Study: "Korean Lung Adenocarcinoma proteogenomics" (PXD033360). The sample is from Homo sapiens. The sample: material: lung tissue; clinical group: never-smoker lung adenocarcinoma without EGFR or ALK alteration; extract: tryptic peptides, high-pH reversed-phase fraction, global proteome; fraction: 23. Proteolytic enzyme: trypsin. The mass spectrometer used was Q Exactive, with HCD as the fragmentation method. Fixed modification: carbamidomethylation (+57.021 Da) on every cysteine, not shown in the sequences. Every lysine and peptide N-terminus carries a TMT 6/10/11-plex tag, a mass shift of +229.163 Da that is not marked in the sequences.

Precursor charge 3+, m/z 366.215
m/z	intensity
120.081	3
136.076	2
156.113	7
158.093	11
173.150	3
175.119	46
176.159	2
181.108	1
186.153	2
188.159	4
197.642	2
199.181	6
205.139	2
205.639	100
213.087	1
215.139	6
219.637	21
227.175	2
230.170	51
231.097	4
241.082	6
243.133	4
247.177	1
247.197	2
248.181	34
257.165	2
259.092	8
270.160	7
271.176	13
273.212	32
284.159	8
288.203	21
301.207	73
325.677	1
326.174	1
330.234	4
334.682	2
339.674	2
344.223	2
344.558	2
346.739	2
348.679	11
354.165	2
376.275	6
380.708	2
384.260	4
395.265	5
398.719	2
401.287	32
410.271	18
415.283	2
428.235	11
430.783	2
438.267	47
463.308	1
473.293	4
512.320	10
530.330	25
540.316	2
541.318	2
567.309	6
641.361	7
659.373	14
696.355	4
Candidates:
#1 AHEIELR | 0.75
Annotation:
- 158.09: y1-NH3
- 175.12: y1
- 215.14: internal EI-CO
- 219.64: b2++
- 230.17: cleaved tag
- 243.13: internal EI
- 271.18: y2-NH3
- 273.21: a1
- 284.16: b3++
- 288.20: y2
- 301.21: b1
- 398.72: y6++
- 410.27: a2
- 438.27: b2
- 512.32: y4-H2O
- 530.33: y4
- 567.31: b3
- 641.36: y5-H2O
- 659.37: y5